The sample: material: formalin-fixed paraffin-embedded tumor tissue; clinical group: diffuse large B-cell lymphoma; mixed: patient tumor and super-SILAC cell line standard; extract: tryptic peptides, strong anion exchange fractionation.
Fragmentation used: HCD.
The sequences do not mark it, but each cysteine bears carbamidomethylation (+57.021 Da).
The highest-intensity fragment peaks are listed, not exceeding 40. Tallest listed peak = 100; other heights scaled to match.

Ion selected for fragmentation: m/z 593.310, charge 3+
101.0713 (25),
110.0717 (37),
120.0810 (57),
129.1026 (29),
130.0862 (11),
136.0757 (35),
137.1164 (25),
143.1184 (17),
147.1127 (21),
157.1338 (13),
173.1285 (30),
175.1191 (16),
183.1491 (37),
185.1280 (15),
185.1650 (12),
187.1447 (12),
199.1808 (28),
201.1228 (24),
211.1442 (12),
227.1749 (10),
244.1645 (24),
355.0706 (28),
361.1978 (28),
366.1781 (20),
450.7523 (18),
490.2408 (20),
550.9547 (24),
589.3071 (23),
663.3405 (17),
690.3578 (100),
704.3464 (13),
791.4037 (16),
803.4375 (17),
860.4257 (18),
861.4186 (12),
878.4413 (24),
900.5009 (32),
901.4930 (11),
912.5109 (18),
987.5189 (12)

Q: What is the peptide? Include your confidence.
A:
1. VEHPSLQSPITVEWR - 0.99

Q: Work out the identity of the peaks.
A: 101.0713: Q immonium; 110.0717: H immonium; 175.1191: y1; 183.1491: int(PI-CO); 201.1228: a2; 211.1442: int(PI); 361.1978: y2; 366.1781: b3; 450.7523: y7 2+; 490.2408: y3; 589.3071: y4; 663.3405: b6; 690.3578: y5; 791.4037: b7; 803.4375: y6; 860.4257: b8-H2O; 861.4186: b8-NH3; 878.4413: b8; 900.5009: y7; 987.5189: y8

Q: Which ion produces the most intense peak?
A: m/z 690.3578 is y5: the last 5 residues (TVEWR), charge 1+.

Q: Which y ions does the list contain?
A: y1, y2, y3, y4, y5, y6, y7 and y8.

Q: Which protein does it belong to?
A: HLA class II histocompatibility antigen, DQ beta 2 chain (HLA-DQB2, P05538), residues 206 to 220.

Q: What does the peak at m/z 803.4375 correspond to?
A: That's y6 at m/z 803.4375, in other words the last 6 residues (ITVEWR), charge 1+.